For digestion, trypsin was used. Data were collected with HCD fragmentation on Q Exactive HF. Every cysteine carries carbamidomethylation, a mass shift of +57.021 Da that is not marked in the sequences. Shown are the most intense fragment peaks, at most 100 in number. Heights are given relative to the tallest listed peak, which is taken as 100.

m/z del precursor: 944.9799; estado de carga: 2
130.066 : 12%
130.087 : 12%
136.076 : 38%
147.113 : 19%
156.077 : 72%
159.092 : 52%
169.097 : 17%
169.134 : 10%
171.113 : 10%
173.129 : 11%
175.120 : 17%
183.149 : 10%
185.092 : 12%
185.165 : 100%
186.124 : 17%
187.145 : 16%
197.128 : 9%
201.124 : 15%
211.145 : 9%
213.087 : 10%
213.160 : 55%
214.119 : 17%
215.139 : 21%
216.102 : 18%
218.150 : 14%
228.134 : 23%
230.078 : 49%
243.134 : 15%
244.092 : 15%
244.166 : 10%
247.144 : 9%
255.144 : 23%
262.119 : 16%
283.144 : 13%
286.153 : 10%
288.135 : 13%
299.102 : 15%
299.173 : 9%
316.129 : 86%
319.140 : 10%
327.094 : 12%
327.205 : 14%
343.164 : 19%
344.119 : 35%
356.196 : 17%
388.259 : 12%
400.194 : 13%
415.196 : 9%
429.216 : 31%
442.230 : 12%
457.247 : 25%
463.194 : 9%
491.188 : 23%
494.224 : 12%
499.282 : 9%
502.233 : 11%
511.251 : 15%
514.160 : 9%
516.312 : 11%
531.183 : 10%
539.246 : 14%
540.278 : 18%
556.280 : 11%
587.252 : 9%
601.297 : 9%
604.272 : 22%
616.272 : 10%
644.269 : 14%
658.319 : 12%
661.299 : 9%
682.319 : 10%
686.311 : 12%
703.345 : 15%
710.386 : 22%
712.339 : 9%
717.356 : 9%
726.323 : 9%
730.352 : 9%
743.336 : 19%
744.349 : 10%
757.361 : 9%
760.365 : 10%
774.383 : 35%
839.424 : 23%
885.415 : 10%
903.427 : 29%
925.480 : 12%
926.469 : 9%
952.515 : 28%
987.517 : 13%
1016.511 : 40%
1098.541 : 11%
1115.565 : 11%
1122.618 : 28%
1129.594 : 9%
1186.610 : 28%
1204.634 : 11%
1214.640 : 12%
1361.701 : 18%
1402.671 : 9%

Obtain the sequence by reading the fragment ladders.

Precursor neutral mass is 1887.945 Da (m/z 944.9799, charge state 2+).

Reading the y ions from the C-terminus, with water plus a proton (19.018) as the start:
y1 156.077: +137.059 = H
y2 255.144: +99.067 = V
y3 356.196: +101.052 = T
y4 457.247: +101.051 = T
y5 604.272: +147.025 = M(+15.99)
y6 717.356: +113.084 = L/I
y7 774.383: +57.027 = G
y8 903.427: +129.044 = E
y9 1016.511: +113.084 = L/I
y10 1129.594: +113.083 = L/I
y11 1186.610: +57.016 = G
Going from the last y ion to the whole peptide (MH+): 702.34 = a gap, left open

b series (read from the N-terminus; start 1.007, a proton):
b2 213.160: +212.153 = a gap (could be L/I + V, in either order)
b3 327.205: +114.045 = N
b4 442.230: +115.025 = D
b5 556.280: +114.050 = N
b6 703.345: +147.065 = F
b7 760.365: +57.020 = G
b ion 1115.565: +355.200 = a gap, left open

Combined: [gap 212.153]NDNFGLLEGLM[Oxidation]TTVH. These steps give only the mass of each gap. Leu and Ile weigh the same, so both are written L.

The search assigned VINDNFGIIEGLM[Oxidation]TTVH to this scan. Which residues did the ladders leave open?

VI accounts for the 212.153 gap (calc. 212.152).
Total: 1887.940 Da calculated, 1887.945 Da from the precursor.

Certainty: 0.99
Peak identities: 156.077 is y1 | 185.165 is a2 | 213.160 is b2 | 255.144 is y2 | 319.140 is internal-NFG | 327.205 is b3 | 343.164 is internal-IND | 344.119 is internal-NDN | 356.196 is y3 | 442.230 is b4 | 457.247 is y4 | 491.188 is internal-NDNF | 539.246 is b5-NH3 | 540.278 is y5-CH4SO | 556.280 is b5 | 604.272 is y5 | 686.311 is b6-NH3 | 703.345 is b6 | 710.386 is y7-CH4SO | 717.356 is y6 | 743.336 is b7-NH3 | 760.365 is b7 | 774.383 is y7 | 839.424 is y8-CH4SO | 885.415 is y8-H2O | 903.427 is y8 | 952.515 is y9-CH4SO | 1016.511 is y9 | 1098.541 is b10-NH3 | 1115.565 is b10 | 1122.618 is y11-CH4SO | 1129.594 is y10 | 1186.610 is y11